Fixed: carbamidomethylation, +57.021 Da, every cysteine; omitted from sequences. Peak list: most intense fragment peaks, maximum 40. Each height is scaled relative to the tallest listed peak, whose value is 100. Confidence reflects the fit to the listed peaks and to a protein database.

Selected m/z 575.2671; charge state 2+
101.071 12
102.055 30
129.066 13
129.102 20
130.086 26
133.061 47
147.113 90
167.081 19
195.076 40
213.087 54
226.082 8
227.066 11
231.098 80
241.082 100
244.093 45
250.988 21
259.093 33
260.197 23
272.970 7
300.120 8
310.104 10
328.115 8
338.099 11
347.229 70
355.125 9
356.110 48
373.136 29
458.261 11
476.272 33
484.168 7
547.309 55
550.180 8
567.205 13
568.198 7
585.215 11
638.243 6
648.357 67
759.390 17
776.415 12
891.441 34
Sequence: EEDQTAESIK
Certainty: 0.99
Formula: C46H76N12O22 | Theoretical neutral mass: 1148.5197 Da | Error: -0.1 ppm | Explained intensity: 75% | Observed mass: 1148.520 Da | Residues the ladder does not order: none
Annotation: 101.071 = immonium Q, 102.055 = a1, 129.102 = y1-H2O, 130.086 = y1-NH3, 147.113 = y1, 231.098 = a2, 241.082 = b2-H2O, 244.093 = int(DQ), 259.093 = b2, 260.197 = y2, 347.229 = y3, 355.125 = int(EDQ-H2O), 356.110 = b3-H2O, 373.136 = int(EDQ), 458.261 = y4-H2O, 476.272 = y4, 484.168 = b4-H2O, 547.309 = y5, 585.215 = b5-H2O, 648.357 = y6, 759.390 = y7-NH3, 776.415 = y7, 891.441 = y8

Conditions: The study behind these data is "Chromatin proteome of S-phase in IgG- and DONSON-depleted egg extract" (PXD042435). Organism: Xenopus laevis. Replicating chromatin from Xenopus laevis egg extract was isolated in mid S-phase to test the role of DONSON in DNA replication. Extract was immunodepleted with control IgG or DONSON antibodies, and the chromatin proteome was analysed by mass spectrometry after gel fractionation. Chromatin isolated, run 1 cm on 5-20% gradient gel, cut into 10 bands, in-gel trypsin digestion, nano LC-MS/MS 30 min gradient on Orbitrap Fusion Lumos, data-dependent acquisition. Recorded for this sample: material: egg extract replicating chromatin; fraction: band 06. The digestion used trypsin. For these measurements the instrument was Orbitrap Fusion Lumos.